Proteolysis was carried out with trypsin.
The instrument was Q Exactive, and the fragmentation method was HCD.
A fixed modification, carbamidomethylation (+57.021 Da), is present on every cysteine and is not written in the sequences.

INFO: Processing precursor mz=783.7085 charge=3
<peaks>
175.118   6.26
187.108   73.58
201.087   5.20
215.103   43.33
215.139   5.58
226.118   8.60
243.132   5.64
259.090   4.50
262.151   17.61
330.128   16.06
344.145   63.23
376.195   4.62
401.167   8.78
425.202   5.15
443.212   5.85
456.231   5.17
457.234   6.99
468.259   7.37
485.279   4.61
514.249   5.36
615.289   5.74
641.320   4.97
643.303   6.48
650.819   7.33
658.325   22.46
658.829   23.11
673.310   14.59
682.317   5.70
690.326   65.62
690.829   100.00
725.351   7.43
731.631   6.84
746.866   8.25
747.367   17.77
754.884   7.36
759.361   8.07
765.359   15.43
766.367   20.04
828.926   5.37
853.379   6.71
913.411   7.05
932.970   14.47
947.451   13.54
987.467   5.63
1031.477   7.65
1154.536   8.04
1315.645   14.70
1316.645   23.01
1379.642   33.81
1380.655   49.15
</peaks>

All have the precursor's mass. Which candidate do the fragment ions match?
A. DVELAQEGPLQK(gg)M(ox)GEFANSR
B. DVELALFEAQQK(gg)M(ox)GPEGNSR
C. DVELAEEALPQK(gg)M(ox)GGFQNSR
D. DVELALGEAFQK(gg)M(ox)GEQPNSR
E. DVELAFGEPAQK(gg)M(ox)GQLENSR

(C)
b and y ions that find a matching peak: 7 for A, 7 for B, 12 for C, 7 for D and 7 for E.

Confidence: very strong, 99%
Assignments:
175.118  y_1+
187.108  a_2+
201.087  AE internal
215.103  b_2+
215.139  EL-CO internal
226.118  PQ internal
243.132  EL internal
259.090  EE internal
262.151  y_2+
330.128  AEE internal
344.145  b_3+
376.195  y_3+
401.167  AEEA internal
443.212  ELAE internal
457.234  b_4+
468.259  PQK(gg) internal
615.289  PQK(gg)M(ox) internal
658.325  y_11-CH4SO++
658.829  y_11-CH4SO++ M+1
690.326  y_11++
690.829  y_11++ M+1
746.866  y_12++
765.359  y_7+
987.467  b_17++
1154.536  y_9+
1315.645  y_11-CH4SO+
1316.645  y_11-CH4SO+ M+1
1379.642  y_11+
1380.655  y_11+ M+1